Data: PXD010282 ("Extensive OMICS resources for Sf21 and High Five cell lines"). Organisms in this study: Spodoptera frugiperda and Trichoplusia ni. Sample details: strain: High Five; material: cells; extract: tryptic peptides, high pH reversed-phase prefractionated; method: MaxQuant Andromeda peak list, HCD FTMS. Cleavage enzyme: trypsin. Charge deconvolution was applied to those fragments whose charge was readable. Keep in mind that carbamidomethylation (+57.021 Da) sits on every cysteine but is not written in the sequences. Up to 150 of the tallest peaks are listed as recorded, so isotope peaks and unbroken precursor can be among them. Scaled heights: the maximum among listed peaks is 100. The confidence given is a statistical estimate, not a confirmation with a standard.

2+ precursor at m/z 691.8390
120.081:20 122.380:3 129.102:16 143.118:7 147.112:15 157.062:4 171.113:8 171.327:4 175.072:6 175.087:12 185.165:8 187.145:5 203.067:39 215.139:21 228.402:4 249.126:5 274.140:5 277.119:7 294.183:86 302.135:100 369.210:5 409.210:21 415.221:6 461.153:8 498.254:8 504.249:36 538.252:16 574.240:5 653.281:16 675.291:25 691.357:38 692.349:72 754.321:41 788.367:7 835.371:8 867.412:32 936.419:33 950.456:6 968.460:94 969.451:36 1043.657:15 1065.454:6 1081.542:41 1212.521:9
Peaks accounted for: 147.112 [y1]; 294.183 [y2]; 409.210 [y3]; 538.252 [y4]; 653.281 [y5]; 754.321 [y6]; 867.412 [y7]; 968.460 [y8]; 1081.542 [y9]; 203.067 [b2]; 302.135 [b3]; 415.221 [b4]; 129.102 [y1-H2O]; 950.456 [y8-H2O]; 498.254 [b5-H2O]; 175.072 [a2]; 274.140 [a3]; 187.145 [internal-IT-CO]; 215.139 [internal-IT]; 461.153 [internal-TDEN[Deamidated]]; 120.081 [F immonium]
Interpretation: SDVITLTDEN[Deamidated]FK
ID confidence: almost certain
Also possible: none
Calculated mass: 1381.6613 Da
Precursor error: +1.6 ppm
Source protein: protein disulfide-isomerase (LOC113496778, A0A7E5VUT9)
Location: 149-160
Measured neutral mass: 1381.663 Da
Order not shown by the fragments: S1-D2